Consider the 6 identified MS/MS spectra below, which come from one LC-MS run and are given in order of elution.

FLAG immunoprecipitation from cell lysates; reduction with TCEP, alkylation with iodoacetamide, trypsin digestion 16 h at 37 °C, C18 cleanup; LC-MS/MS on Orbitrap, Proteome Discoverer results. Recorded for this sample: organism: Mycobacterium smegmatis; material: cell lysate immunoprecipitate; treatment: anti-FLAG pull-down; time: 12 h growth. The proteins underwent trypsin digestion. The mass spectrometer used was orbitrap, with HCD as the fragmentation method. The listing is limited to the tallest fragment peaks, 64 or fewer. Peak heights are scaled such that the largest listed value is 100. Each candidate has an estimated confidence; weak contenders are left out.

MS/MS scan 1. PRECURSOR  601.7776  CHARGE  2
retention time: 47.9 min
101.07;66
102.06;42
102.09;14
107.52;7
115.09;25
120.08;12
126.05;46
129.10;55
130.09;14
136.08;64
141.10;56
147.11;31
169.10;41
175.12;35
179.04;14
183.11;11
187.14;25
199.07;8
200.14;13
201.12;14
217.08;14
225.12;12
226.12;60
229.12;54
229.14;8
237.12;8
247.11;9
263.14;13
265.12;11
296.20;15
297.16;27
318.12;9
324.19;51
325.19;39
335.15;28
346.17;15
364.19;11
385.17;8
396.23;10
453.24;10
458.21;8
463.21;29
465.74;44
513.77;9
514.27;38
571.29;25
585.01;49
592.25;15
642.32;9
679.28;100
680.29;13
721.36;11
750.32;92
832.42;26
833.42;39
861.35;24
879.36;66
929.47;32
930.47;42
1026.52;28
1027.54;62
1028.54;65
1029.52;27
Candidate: [Gln->pyro-Glu]-QLVEASEQC[Carbamidomethyl]R (prob. 0.99)
Chemical formula: C48H79N15O19S
Precursor mass error: +0.8 ppm
Bonds covered: 8 of 9
Matched peaks:
  175.12 y1+
  335.15 y2+
  463.21 y3+
  592.25 y4+
  679.28 y5+
  750.32 y6+
  879.36 y7+
  225.12 b2+
  324.19 b3+
  453.24 b4+
  318.12 y2-NH3+
  861.35 y7-H2O+
  296.20 a3+
  101.07 immonium Q
  102.06 immonium E

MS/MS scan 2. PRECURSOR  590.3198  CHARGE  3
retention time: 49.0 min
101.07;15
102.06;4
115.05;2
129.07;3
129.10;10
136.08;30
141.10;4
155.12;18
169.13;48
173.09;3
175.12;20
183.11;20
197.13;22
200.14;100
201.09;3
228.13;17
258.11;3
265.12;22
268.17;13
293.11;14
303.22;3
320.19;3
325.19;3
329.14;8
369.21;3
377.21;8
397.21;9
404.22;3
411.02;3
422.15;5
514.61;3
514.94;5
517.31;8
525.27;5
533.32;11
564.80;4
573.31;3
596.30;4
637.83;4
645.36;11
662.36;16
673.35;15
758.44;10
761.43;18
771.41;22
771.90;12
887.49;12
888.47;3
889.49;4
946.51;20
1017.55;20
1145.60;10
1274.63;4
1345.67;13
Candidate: NLPVAEQAGQVEMVKR (prob. 0.99)
Chemical formula: C75H129N23O24S
Precursor mass error: +4.2 ppm
Bonds covered: 13 of 15
Matched peaks:
  175.12 y1+
  303.22 y2+
  533.32 y4+
  662.36 y5+
  761.43 y6+
  889.49 y7+
  946.51 y8+
  1017.55 y9+
  1145.60 y10+
  573.31 y10++
  1274.63 y11+
  637.83 y11++
  1345.67 y12+
  673.35 y12++
  771.41 y14++
  514.61 y14+++
  228.13 b2+
  325.19 b3+
  564.80 y10-NH3++
  200.14 a2+
  129.07 internal AG
  169.13 internal PV-CO
  173.09 internal AE-CO
  197.13 internal PV
  201.09 internal AE
  258.11 internal EQ
  268.17 internal PVA
  329.14 internal AEQ
  397.21 internal PVAE
  525.27 internal PVAEQ
  596.30 internal PVAEQA
  101.07 immonium Q
  102.06 immonium E
  514.94 y14+++ isotope

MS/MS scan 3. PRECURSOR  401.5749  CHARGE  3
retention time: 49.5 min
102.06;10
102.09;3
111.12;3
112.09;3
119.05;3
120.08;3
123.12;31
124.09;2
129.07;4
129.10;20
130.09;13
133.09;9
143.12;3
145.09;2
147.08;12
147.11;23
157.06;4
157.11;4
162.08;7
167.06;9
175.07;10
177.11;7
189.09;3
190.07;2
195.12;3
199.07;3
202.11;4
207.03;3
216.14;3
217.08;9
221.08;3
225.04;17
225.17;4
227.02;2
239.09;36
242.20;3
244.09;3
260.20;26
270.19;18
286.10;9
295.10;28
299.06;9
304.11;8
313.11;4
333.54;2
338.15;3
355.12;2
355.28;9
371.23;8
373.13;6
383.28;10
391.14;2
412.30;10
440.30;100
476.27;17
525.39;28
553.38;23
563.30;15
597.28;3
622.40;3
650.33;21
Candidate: RLLGLSSSELK (prob. 0.99)
Chemical formula: C52H95N15O17
Precursor mass error: -0.1 ppm
Bonds covered: 9 of 10
Matched peaks:
  147.11 y1+
  260.20 y2+
  195.12 y3++
  476.27 y4+
  563.30 y5+
  650.33 y6+
  270.19 b2+
  383.28 b3+
  440.30 b4+
  553.38 b5+
  129.10 y1-H2O+
  130.09 y1-NH3+
  371.23 y3-H2O+
  622.40 b6-H2O+
  242.20 a2+
  355.28 a3+
  412.30 a4+
  525.39 a5+
  147.08 internal SS-CO
  157.06 internal SS-H2O
  175.07 internal SS
  189.09 internal SE-CO
  199.07 internal SE-H2O
  217.08 internal SE
  286.10 internal SSE-H2O
  304.11 internal SSE
  391.14 internal SSSE
  102.06 immonium E
  112.09 immonium R-NH3

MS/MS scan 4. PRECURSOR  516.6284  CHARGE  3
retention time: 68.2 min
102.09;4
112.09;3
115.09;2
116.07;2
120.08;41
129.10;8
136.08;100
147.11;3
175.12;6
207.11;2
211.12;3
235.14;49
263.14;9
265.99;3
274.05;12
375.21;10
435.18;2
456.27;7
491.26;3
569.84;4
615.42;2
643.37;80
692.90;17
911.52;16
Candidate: YVFARPPLLGTTGR (prob. 0.90)
Chemical formula: C72H114N20O18
Precursor mass error: +0.9 ppm
Bonds covered: 6 of 13
Matched peaks:
  175.12 y1+
  491.26 y5+
  911.52 y9+
  456.27 y9++
  569.84 y11++
  643.37 y12++
  692.90 y13++
  263.14 b2+
  235.14 a2+
  375.21 internal FAR
  112.09 immonium R-NH3
  120.08 immonium F
  136.08 immonium Y

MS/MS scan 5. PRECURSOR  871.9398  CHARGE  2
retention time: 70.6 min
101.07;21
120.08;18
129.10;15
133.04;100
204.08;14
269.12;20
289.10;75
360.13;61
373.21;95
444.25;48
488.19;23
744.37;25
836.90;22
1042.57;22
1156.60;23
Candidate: GAC[Carbamidomethyl]AQVNSDLGLLAPEK (prob. 0.90)
Chemical formula: C73H123N21O26S
Precursor mass error: -1.1 ppm
Bonds covered: 7 of 16
Matched peaks:
  373.21 y3+
  444.25 y4+
  1042.57 y10+
  1156.60 y11+
  289.10 b3+
  360.13 b4+
  488.19 b5+
  129.10 y1-H2O+
  101.07 a2+
  133.04 immonium C(cam)

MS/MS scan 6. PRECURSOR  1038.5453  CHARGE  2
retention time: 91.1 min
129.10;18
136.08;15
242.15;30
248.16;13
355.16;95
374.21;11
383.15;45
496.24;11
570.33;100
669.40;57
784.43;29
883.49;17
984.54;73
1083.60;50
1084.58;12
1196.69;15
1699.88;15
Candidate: VAAAGFDTM[Oxidation]LVTVDVPVAGAR (prob. 0.90)
Chemical formula: C91H150N24O29S
Precursor mass error: +1.9 ppm
Bonds covered: 8 of 20
Matched peaks:
  374.21 y4+
  570.33 y6+
  669.40 y7+
  784.43 y8+
  883.49 y9+
  984.54 y10+
  1196.69 y12+
  242.15 b3+
  1699.88 y17-CH4SO+